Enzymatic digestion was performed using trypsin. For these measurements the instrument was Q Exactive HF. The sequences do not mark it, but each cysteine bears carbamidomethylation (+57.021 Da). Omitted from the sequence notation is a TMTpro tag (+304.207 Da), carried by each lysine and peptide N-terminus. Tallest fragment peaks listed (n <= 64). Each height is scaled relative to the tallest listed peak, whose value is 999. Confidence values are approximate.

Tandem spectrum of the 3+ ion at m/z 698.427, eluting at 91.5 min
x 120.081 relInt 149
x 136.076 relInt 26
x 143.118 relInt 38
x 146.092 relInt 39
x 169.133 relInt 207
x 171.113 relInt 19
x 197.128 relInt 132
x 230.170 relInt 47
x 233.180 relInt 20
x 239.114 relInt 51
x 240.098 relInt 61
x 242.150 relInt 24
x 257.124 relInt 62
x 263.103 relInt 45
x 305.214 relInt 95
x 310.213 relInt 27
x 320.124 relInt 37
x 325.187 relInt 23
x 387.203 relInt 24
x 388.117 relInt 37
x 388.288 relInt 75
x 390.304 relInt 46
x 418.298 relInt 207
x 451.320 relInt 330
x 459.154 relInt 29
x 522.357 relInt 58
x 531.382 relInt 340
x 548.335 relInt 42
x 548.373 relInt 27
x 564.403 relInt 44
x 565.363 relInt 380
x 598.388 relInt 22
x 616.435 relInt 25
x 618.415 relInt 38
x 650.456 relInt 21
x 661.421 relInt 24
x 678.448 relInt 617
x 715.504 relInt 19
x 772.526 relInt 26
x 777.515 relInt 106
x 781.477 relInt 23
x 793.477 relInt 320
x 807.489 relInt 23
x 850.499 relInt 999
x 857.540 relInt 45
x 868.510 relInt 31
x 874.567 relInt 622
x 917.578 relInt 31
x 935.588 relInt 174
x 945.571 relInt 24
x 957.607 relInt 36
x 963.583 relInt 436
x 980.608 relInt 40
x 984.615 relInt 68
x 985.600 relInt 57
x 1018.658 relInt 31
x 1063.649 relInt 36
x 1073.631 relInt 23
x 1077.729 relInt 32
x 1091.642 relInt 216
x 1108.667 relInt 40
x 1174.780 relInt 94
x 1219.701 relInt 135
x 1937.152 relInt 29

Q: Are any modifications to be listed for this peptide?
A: Modifications to report: none.

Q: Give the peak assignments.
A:
451.320 y1
565.363 y2
777.515 y4
874.567 y5
418.298 b1
531.382 b2
678.448 b3
793.477 b4
850.499 b5
963.583 b6
1091.642 b7
1219.701 b8
548.335 y2-NH3
661.421 y3-NH3
857.540 y5-NH3
985.600 y6-NH3
945.571 b6-H2O
1073.631 b7-H2O
390.304 a1
650.456 a3
935.588 a6
1063.649 a7
143.118 internal GL-CO
169.133 internal PV-CO
171.113 internal GL
197.128 internal PV
242.150 internal LQ
257.124 internal QQ
263.103 internal FD
310.213 internal PVL
320.124 internal FDG
325.187 internal QPV
120.081 immonium F
305.214 cleaved tag

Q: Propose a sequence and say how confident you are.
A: LLFDGLQQPVLNK - secure

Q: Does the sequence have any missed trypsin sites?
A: No site was missed.